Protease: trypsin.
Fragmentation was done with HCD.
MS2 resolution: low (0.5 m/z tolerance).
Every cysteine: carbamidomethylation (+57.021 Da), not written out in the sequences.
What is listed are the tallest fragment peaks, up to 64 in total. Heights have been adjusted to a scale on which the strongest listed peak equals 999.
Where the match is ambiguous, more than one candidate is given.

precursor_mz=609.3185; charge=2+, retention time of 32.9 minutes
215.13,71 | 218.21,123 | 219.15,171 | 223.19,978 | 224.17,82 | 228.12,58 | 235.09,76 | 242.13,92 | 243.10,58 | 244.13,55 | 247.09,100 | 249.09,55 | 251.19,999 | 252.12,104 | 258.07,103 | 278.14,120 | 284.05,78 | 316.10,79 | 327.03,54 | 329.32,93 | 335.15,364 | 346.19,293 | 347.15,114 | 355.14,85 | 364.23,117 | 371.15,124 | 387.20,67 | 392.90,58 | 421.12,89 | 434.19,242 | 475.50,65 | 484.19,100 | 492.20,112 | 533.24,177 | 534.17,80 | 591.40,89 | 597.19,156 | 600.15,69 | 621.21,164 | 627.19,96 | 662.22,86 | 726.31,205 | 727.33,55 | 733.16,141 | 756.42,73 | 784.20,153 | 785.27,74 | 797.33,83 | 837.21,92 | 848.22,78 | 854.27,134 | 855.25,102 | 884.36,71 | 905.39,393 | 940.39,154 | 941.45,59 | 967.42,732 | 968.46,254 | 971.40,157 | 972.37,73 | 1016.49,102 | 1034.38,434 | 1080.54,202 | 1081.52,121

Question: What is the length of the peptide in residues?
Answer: 10 residues.

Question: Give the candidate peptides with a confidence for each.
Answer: HLLQEYVGMK [good]

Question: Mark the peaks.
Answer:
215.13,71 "n/a" | 218.21,123 "n/a" | 219.15,171 "n/a" | 223.19,978 "a2" | 224.17,82 "n/a" | 228.12,58 "n/a" | 235.09,76 "n/a" | 242.13,92 "n/a" | 243.10,58 "n/a" | 244.13,55 "n/a" | 247.09,100 "n/a" | 249.09,55 "n/a" | 251.19,999 "b2" | 252.12,104 "n/a" | 258.07,103 "n/a" | 278.14,120 "y2" | 284.05,78 "n/a" | 316.10,79 "n/a" | 327.03,54 "n/a" | 329.32,93 "n/a" | 335.15,364 "y3" | 346.19,293 "b3-H2O" | 347.15,114 "n/a" | 355.14,85 "n/a" | 364.23,117 "b3" | 371.15,124 "n/a" | 387.20,67 "n/a" | 392.90,58 "n/a" | 421.12,89 "n/a" | 434.19,242 "y4" | 475.50,65 "n/a" | 484.19,100 "y8 2+" | 492.20,112 "b4" | 533.24,177 "n/a" | 534.17,80 "n/a" | 591.40,89 "n/a" | 597.19,156 "y5" | 600.15,69 "n/a" | 621.21,164 "b5" | 627.19,96 "n/a" | 662.22,86 "n/a" | 726.31,205 "y6" | 727.33,55 "y6 13C" | 733.16,141 "n/a" | 756.42,73 "a6" | 784.20,153 "n/a" | 785.27,74 "n/a" | 797.33,83 "n/a" | 837.21,92 "n/a" | 848.22,78 "n/a" | 854.27,134 "y7" | 855.25,102 "n/a" | 884.36,71 "n/a" | 905.39,393 "n/a" | 940.39,154 "b8" | 941.45,59 "b8 13C" | 967.42,732 "y8" | 968.46,254 "y8 13C" | 971.40,157 "n/a" | 972.37,73 "n/a" | 1016.49,102 "n/a" | 1034.38,434 "n/a" | 1080.54,202 "y9" | 1081.52,121 "y9 13C"